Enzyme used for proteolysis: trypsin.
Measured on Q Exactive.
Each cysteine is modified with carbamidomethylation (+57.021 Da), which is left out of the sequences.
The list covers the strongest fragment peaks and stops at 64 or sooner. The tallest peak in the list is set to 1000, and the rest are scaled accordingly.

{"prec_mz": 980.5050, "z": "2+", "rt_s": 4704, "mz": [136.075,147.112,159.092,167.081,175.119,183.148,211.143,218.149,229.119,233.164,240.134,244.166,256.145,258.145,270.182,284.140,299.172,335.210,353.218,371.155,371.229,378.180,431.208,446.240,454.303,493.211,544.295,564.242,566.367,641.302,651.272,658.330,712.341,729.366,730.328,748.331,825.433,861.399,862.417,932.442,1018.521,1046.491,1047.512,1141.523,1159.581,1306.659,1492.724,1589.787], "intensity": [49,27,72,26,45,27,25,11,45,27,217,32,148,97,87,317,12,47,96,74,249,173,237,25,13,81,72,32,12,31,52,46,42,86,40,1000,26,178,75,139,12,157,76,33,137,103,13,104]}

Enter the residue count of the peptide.
Residue count: 17.

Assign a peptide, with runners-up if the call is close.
{"EKLPWFLNALPSADCAK": "99%"}

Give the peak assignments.
y7 = 748.331, PW internal = 284.140, b3 = 371.229, y8^2+ = 431.208, b2-H2O = 240.134, y8 = 861.399, y3 = 378.180, y10 = 1046.491, PW-CO internal = 256.145, y9 = 932.442, y11 = 1159.581, y14 = 1589.787, y12 = 1306.659, b2 = 258.145, b3-H2O = 353.218, PWFLNA internal = 729.366, y4 = 493.211, PSAD internal = 371.155, LPWF internal = 544.295, W immonium = 159.092, y6 = 651.272, PWFLN internal = 658.330, y7-H2O = 730.328, y5 = 564.242, LP-CO internal = 183.148, y1 = 147.112, LP internal = 211.143, FLNA internal = 446.240, y13 = 1492.724, LNA internal = 299.172, y2 = 218.149

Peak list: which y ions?
y1, y2, y3, y4, y5, y6, y7, y8, y9, y10, y11, y12, y13 and y14.

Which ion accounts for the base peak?
The ion y7 gives the peak at m/z 748.331; it corresponds to the last 7 residues (PSADCAK), charge 1+.

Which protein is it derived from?
Patched family protein (ATNPC1-2, F4JTN1), residues 1027 to 1043 (not unique: other genes encoding it, 11).